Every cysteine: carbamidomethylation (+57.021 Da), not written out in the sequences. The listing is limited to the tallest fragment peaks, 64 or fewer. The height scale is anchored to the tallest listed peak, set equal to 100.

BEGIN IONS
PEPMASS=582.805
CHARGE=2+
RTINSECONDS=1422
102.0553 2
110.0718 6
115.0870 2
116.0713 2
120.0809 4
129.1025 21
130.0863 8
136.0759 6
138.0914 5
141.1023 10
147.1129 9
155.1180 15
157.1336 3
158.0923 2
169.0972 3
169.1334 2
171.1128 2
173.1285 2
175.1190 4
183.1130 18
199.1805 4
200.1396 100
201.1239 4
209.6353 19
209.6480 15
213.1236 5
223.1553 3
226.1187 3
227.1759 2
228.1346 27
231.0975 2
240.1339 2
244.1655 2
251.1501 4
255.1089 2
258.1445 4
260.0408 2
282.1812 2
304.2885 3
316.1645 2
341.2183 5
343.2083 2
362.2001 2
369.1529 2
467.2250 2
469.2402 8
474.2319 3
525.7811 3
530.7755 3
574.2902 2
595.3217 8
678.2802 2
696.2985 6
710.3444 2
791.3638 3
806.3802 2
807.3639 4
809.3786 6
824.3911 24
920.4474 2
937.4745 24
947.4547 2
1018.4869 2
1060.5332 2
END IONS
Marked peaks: E immonium 102.0553; y1-H2O 129.1025; y1-NH3 130.0863; Y immonium 136.0759; y1 147.1129; internal-LI-CO 199.1805; a2 200.1396; internal-LI 227.1759; b2 228.1346; y2-H2O 258.1445; b3 341.2183; y7++ 469.2402; y8++ 525.7811; prec-NH3++ 574.2902; y4 595.3217; y5 710.3444; y6-H2O 806.3802; y6-NH3 807.3639; y6 824.3911; y7-NH3 920.4474; y7 937.4745; b8 1018.4869
Suggested sequence: NLINDRYEK (confidence 0.99)
Modified residues: none; Formula: C50H81N15O17; Measured neutral mass: 1163.595 Da

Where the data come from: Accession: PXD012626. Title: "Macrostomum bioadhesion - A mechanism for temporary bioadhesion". Source organism: Macrostomum lignano. Sample conditions: strain: DV1. Protease used: trypsin. MS instrument: Q Exactive | fragmentation: HCD.